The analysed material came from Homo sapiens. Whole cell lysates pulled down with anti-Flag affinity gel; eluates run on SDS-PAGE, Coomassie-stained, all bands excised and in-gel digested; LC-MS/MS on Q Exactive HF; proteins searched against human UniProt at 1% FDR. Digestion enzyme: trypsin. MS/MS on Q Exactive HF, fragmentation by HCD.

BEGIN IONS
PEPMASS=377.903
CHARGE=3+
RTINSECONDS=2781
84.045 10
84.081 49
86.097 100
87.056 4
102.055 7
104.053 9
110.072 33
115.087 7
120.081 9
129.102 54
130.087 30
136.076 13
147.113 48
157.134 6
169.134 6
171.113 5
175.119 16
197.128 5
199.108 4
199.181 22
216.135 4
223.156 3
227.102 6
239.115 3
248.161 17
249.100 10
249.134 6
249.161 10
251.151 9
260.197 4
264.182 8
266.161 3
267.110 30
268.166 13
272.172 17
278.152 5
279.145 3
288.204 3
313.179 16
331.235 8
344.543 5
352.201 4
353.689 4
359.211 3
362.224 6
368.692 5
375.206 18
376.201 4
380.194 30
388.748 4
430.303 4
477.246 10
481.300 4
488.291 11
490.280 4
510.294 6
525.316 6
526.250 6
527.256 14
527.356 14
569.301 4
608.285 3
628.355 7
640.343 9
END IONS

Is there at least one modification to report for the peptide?
None to report.

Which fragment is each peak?
- 147.113: y1
- 260.197: y2
- 331.235: y3
- 430.303: y4
- 527.356: y5
- 264.182: y5(2+)
- 266.161: b2
- 129.102: y1-H2O
- 130.087: y1-NH3
- 249.134: b2-NH3
- 268.166: internal PVA
- 477.246: internal HLPE
- 84.045: immonium E-H2O
- 84.081: immonium K-NH3
- 86.097: immonium L/I
- 102.055: immonium E
- 110.072: immonium H

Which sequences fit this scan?
KHLPEPVAIK
Est. probability: 0.99

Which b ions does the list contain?
b2.

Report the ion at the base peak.
The signal at m/z 86.097 is annotated immonium L/I: the immonium ion of leucine or isoleucine.

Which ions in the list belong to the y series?
y1, y2, y3, y4 and y5.

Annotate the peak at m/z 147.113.
The peak at m/z 147.113 is assigned to y1, which represents the last residue (K), charge 1+.